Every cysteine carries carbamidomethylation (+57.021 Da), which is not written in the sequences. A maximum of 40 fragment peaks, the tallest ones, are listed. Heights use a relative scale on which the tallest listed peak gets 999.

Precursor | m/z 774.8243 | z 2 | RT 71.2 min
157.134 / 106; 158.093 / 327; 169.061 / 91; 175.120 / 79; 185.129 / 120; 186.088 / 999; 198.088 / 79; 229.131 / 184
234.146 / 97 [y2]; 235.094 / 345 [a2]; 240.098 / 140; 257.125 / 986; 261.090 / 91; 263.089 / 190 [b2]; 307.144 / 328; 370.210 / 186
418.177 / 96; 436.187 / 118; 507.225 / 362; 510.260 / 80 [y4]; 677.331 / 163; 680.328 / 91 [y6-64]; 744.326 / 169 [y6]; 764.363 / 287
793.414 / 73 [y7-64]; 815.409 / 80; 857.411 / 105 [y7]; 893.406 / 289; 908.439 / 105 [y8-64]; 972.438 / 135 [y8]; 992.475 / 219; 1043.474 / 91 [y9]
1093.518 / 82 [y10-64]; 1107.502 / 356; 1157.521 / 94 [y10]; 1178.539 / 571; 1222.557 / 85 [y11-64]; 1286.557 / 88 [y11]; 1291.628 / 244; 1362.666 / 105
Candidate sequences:
  MMENADLSM(ox)FESK (confident)
Mods: oxidation on M9
Monoisotopic mass: 1547.6306 Da
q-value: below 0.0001
Protein match: Uncharacterized protein (A0A8R2AQY1)
Position in protein: 634-646
Protein's organism: Bombyx mori
Order not fixed by the main ion series: S8-M9, F10-E11, S12-K13
Probably co-isolated: NAALADVESGIAECK/2 at m/z 774.37, with b2 186.088, b3 257.125, y2 307.144, b4 370.210, y3 436.187, y4 507.225, y6 677.331, y7 764.363, y8 893.406, y9 992.475, y10 1107.502, y11 1178.539, y12 1291.628, y13 1362.666

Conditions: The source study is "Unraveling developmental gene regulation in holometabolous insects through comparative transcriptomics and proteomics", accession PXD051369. Biological source: Bombyx mori. Proteins were digested with trypsin. MS2 spectra: HCD, acquired on Orbitrap Exploris 480.